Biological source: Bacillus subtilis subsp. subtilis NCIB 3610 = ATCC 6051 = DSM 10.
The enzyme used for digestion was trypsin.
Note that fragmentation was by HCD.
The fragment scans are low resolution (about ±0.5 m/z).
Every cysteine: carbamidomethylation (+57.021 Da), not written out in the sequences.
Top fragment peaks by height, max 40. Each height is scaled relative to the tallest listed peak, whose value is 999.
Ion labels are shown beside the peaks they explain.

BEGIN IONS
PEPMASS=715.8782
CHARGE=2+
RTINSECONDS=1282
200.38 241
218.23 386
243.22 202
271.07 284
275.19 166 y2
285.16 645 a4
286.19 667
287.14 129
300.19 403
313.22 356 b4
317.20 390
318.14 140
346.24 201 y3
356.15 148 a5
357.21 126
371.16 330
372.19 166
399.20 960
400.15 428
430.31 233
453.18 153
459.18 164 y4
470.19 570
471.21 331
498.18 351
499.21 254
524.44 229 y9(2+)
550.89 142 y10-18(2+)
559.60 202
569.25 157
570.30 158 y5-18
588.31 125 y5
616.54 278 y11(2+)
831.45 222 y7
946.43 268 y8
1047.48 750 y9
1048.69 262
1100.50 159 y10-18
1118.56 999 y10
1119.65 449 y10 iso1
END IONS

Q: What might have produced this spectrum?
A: AGAIATDNEELAKK
Confidence: 99%